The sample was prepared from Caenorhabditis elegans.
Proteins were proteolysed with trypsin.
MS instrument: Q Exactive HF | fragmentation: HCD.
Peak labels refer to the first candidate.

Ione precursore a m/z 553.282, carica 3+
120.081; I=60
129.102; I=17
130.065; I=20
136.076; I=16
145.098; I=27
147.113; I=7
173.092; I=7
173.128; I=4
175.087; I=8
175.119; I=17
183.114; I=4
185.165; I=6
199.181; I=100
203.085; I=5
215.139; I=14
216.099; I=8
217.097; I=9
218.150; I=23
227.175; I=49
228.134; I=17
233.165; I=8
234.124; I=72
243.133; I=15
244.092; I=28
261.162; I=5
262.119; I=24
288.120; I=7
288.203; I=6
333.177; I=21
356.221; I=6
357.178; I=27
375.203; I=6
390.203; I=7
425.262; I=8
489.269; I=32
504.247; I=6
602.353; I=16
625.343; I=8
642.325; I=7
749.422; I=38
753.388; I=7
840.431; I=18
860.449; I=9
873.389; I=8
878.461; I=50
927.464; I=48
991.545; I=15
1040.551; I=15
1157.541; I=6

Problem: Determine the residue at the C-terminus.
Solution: R = arginine.

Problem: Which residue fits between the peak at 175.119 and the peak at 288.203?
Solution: The gap amounts to 113.084; the matching residue is leucine or isoleucine (L/I) at residue mass 113.084.

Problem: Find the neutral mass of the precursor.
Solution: The value is 1656.824 Da, the product of (m/z − 1.00728) and 3.

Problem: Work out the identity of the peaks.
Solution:
m/z 175.119: y1
m/z 288.203: y2
m/z 425.262: y3
m/z 625.343: y5
m/z 840.431: y7
m/z 927.464: y8
m/z 1040.551: y9
m/z 642.325: y11++
m/z 262.119: b2
m/z 375.203: b3
m/z 234.124: a2
m/z 357.178: internal-INE
m/z 504.247: internal-FINE
m/z 120.081: immonium F

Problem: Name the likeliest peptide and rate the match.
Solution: NFINEISSQAEHIR
Probability correct: 99%

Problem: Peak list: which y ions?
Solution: y1, y2, y3, y5, y7, y8, y9 and y11.

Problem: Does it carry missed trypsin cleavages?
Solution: None.

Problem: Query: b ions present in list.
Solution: b2 and b3.